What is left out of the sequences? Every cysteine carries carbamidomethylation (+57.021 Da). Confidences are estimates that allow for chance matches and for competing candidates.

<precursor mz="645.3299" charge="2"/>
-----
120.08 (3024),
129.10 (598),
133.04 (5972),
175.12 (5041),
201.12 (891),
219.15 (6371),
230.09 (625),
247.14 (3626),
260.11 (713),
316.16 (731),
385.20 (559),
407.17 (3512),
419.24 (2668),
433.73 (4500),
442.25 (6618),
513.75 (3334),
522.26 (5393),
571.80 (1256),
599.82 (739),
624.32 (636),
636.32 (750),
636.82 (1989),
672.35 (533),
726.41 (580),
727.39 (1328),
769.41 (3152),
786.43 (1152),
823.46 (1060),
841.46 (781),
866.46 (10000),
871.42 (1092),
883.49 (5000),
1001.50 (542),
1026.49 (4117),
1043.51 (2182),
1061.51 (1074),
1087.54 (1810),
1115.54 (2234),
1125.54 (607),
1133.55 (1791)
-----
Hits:
1) FVCPPNRPFR | almost certain, 99%
Modifications: only the fixed ones
Theoretical neutral mass: 1288.6499 Da
Error: -3.6 ppm
Share of listed intensity explained: 88%
Cleavages seen: 6 of 9
Taxon: Homo sapiens
Precursor neutral mass: 1288.645 Da
Identified fragments: 866.46 y7-NH3 | 442.25 y7²⁺ | 219.15 a2 | 133.04 Imm-C(cam) | 522.26 y8²⁺ | 175.12 y1 | 883.49 y7 | 433.73 y7-NH3²⁺ | 1026.49 y8-NH3 | 247.14 b2 | 407.17 b3 | 513.75 y8-NH3²⁺ | 769.41 y6-NH3 | 120.08 Imm-F | 419.24 y3 | 1115.54 b9 | 1043.51 y8 | 636.82 precursor-NH3²⁺ | 1087.54 a9 | 571.80 y9²⁺ | 786.43 y6 | 871.42 b7 | 636.32 precursor-H2O²⁺ | 260.11 int(VC) | 385.20 y6-NH3²⁺ | 672.35 y5-NH3

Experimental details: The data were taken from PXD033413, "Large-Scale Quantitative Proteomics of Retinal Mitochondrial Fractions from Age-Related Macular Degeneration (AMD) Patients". Organism of origin: Homo sapiens. Recorded for this sample: material: retinal pigment epithelium, organelle-enriched fraction; clinical group: no AMD (Minnesota Grading System stage 1). The enzyme used for digestion was trypsin. Mass spectrometer used: Orbitrap Fusion Lumos.